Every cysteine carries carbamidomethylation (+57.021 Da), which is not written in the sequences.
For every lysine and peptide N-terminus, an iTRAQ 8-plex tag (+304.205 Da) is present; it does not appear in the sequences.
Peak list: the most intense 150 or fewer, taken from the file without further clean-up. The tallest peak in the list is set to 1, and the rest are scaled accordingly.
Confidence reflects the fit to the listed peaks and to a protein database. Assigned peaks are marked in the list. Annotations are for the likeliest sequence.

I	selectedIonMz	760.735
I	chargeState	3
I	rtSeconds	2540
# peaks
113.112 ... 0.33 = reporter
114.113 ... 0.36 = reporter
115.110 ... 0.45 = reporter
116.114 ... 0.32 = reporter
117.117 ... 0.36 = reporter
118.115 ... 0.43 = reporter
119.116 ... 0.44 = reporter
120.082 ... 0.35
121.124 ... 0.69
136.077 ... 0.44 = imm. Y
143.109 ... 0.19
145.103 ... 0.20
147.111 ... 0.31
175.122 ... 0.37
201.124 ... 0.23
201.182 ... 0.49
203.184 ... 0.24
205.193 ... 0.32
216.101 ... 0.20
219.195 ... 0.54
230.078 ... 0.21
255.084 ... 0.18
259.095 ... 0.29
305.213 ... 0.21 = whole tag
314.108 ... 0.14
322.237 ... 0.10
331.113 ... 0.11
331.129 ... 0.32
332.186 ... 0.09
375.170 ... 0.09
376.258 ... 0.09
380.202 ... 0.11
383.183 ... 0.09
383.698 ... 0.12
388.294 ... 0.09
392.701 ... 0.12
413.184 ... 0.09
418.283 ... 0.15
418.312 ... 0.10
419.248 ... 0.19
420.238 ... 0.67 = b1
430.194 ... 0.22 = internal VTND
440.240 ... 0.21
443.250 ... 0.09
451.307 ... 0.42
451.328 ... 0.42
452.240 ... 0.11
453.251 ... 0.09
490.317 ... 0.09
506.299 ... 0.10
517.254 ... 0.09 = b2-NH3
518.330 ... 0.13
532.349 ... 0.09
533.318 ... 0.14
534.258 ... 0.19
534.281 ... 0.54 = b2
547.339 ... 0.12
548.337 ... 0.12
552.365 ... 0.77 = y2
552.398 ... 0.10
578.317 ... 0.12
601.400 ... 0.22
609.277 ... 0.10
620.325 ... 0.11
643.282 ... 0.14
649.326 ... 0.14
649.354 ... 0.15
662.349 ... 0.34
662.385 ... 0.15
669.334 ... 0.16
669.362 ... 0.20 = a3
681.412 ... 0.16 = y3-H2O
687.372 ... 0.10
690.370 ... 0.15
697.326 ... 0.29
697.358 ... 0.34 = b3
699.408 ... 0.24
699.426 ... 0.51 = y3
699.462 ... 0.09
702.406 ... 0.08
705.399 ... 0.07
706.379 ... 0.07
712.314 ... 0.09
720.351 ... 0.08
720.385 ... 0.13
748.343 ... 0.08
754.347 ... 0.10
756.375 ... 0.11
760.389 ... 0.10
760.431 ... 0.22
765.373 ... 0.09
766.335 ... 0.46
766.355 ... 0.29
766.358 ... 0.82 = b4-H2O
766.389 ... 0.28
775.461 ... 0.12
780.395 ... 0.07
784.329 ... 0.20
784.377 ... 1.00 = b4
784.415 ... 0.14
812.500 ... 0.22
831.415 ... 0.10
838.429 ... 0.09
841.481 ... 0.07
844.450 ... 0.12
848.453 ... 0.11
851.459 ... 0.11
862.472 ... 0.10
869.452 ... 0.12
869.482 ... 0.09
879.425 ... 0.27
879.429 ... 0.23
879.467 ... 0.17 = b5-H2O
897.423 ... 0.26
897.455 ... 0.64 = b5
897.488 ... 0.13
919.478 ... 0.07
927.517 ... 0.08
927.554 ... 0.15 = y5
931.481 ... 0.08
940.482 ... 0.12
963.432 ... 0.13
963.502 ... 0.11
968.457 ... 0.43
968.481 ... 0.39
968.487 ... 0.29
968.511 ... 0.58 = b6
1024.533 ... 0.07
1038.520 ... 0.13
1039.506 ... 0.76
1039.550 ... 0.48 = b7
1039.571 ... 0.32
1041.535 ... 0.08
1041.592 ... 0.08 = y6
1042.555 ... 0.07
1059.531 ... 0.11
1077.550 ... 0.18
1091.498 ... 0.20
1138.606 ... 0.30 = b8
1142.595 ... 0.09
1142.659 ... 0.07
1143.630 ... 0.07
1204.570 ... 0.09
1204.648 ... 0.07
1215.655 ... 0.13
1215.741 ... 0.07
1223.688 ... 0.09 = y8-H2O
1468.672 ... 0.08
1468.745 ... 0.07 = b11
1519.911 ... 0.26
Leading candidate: DNYSLAAVTNDIFTK - 0.99
Matched intensity: 35%
Bond coverage: 13 of 14
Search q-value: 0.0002

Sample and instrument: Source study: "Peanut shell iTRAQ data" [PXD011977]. Sample origin: Arachis hypogaea. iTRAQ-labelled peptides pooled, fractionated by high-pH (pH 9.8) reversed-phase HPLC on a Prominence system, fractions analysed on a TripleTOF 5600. The sample: run type: fraction series; material: shell; extract: high-pH reversed-phase peptide fraction; itraq channels: mixed treatment conditions. Protease for the digest: trypsin. Data were collected on TripleTOF 5600.